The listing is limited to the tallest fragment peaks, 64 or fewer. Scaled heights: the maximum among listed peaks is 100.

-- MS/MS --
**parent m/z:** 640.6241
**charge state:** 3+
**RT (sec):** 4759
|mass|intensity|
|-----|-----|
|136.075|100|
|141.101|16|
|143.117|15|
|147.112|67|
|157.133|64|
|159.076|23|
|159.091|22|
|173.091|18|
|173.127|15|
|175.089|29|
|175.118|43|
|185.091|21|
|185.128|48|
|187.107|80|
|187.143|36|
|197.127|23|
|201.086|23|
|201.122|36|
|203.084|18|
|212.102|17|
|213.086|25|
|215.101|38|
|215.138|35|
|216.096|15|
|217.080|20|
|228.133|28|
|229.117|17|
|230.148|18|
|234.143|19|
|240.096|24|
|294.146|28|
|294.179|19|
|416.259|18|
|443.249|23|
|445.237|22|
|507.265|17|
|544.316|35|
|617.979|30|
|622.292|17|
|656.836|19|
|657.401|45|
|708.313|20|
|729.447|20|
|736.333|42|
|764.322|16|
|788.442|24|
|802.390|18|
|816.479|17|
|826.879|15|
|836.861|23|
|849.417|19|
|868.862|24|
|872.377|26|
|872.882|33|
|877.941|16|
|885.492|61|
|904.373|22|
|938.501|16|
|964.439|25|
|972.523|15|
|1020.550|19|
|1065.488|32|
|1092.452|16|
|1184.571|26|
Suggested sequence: GTDDEEETASPMLQIQR
How sure: 99%
PTMs: none
Mass error: -3.8 ppm
Bonds covered: 8 of 16
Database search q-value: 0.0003
Protein's organism: Sparus aurata
Precursor neutral mass: 1918.850 Da
Residues whose order the peaks leave open: G1-T2, D3-A9, I15-Q16
Fragment annotation: b2 = 159.076; y1 = 175.118; y3 = 416.259; y7(2+) = 443.249; y4 = 544.316; y5 = 657.401; y6 = 788.442; y15-NH3(2+) = 872.882; y7 = 885.492; y8 = 972.523

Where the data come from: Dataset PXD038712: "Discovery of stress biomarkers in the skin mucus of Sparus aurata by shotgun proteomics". The sample was obtained from Sparus aurata. Digestion was done with trypsin. The data come from Q Exactive.